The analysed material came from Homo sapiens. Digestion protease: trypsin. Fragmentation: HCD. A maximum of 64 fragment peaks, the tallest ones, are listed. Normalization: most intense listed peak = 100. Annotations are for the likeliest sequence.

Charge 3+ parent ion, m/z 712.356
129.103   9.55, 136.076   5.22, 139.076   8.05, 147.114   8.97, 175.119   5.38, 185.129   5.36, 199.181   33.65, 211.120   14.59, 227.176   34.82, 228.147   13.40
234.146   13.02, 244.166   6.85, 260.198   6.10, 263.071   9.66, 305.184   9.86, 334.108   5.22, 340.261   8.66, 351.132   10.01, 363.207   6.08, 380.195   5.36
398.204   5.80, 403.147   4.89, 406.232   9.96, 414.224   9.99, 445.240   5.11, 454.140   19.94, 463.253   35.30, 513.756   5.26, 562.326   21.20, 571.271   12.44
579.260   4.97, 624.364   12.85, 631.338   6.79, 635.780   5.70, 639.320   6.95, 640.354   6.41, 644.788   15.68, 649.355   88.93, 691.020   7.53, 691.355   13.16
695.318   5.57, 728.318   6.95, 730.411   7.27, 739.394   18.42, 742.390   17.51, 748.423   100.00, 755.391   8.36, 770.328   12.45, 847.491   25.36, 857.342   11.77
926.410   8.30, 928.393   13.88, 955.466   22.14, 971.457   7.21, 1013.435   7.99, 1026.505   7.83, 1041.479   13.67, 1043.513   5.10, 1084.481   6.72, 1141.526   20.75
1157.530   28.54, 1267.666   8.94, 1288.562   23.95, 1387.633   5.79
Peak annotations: 147.114 is y1 | 234.146 is y2 | 305.184 is y3 | 406.232 is y4 | 463.253 is y5 | 562.326 is y6 | 649.355 is y7 | 748.423 is y8 | 847.491 is y9 | 228.147 is b2 | 414.224 is b3 | 624.364 is b5 | 739.394 is b6 | 955.466 is b8 | 1026.505 is b9 | 513.756 is b9²⁺ | 1141.526 is b10 | 571.271 is b10²⁺ | 1288.562 is b11 | 644.788 is b11²⁺ | 1387.633 is b12 | 129.103 is y1-H2O | 445.240 is y5-H2O | 631.338 is y7-H2O | 730.411 is y8-H2O | 211.120 is b2-NH3 | 635.780 is b11-H2O²⁺ | 691.020 is prec-CH4SO³⁺ | 263.071 is int(DM[Oxidation]) | 334.108 is int(ADM[Oxidation]) | 403.147 is int(DTDA) | 691.355 is prec-CH4SO³⁺ isotope
Top hit: ARWPLDTDADM[Oxidation]VVSVGTASK
Estimated probability: 99%
Modifications: oxidation on M11
Formula: C91H147N25O32S
Protein: Protein-arginine deiminase type-1 (PADI1, Q9ULC6)
Species: Homo sapiens